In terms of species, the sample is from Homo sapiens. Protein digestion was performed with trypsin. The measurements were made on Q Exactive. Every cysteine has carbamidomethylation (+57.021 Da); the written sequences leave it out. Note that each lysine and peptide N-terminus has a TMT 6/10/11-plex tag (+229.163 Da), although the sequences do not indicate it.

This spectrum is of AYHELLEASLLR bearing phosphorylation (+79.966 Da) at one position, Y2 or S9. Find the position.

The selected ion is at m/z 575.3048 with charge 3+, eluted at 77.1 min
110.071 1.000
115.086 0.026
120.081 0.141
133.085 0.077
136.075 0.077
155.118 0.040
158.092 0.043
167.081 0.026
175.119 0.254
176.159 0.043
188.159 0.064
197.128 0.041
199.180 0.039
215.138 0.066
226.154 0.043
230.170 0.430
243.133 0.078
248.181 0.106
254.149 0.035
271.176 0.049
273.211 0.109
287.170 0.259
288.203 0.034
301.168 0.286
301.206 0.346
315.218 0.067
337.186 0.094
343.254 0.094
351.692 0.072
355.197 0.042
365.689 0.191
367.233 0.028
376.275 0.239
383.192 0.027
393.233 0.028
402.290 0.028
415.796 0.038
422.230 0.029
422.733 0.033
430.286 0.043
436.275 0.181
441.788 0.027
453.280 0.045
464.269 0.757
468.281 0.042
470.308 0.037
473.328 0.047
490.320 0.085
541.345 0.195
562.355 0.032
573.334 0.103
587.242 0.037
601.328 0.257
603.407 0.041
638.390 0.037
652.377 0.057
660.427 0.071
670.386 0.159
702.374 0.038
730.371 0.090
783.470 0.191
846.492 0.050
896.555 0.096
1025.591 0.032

The site is S9: AYHELLEAS[Phospho]LLR. Localization to S9 is in line with b3^2 at 301.168, b2 at 464.269 and b3 at 601.328; localization to Y2 is not.

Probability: 99%
Fragment assignments: [(110.071, "imm H"), (464.269, "b2"), (230.170, "tag ion"), (301.206, "b1"), (301.168, "b3^2"), (601.328, "b3"), (175.119, "y1"), (541.345, "y5-H3PO4"), (783.470, "y7-H3PO4"), (365.689, "b4^2"), (436.275, "a2"), (670.386, "y6-H3PO4"), (273.211, "a1"), (573.334, "a3"), (896.555, "y8-H3PO4"), (730.371, "b4"), (243.133, "internal EL"), (136.075, "imm Y"), (215.138, "internal EL-CO"), (271.176, "y2-NH3"), (158.092, "y1-NH3"), (702.374, "a4"), (470.308, "y4-H3PO4"), (288.203, "y2"), (1025.591, "y9-H3PO4"), (422.230, "b5^2")]